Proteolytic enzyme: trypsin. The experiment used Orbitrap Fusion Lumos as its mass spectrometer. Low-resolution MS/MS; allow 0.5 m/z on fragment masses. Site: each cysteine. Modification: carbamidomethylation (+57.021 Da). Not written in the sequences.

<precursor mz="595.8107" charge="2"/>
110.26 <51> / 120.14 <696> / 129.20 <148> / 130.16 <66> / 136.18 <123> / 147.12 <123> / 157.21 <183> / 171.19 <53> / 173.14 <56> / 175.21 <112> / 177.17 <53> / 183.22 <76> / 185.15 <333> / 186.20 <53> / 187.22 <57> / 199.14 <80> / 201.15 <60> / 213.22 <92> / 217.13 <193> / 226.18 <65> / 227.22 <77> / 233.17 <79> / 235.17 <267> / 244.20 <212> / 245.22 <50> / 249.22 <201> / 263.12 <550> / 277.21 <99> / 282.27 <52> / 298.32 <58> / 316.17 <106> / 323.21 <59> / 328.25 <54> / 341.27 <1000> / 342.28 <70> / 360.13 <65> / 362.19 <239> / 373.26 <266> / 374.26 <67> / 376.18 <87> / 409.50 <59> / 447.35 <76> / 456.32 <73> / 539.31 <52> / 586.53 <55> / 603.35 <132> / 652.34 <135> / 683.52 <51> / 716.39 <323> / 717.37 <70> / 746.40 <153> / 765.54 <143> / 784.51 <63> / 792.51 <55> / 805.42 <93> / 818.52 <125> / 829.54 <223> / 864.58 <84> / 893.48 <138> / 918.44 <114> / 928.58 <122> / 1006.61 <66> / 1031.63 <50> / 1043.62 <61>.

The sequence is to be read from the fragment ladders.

Since the precursor at m/z 595.8107 has charge 2+, its neutral mass is 1189.607 Da.

Reading the y ions from the C-terminus, with water plus a proton (19.018) as the start:
y1 147.12: +128.10 = K/Q
y2 244.20: +97.08 = P
y3 341.27: +97.07 = P
y4 456.32: +115.05 = D
y5 603.35: +147.03 = possibly F, or M(+15.99)
y6 716.39: +113.04 = L/I
y7 829.54: +113.15 = L/I
y8 928.58: +99.04 = V
y9 1043.62: +115.04 = D
Remainder from the last y ion to MH+: 146.99 = F

b ions, from the N-terminus, starting at a proton (1.007):
b2 263.12: +262.11 = tentatively D + F, or D + M(+15.99), or M + M, or V + Y, order unknown
b3 362.19: +99.07 = V

Putting the steps together: FDVLL<gap 147.03>DPP(K/Q). This is not a full sequence. I and L are not distinguished.

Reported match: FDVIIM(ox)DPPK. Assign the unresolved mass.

M(ox) accounts for the 147.03 gap (calc. 147.035).
Calculated mass 1189.605 Da; observed 1189.607 Da.

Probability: 99%
Marked peaks:
y3 341.27
b2 263.12
y6 716.39
a2 235.17
b3 362.19
y7 829.54
y2 244.20
y1-H2O 129.20
y5 603.35
y1 147.12
y8 928.58
y2-NH3 227.22
a4 447.35
y4 456.32
y2-H2O 226.18
y9 1043.62
y3-H2O 323.21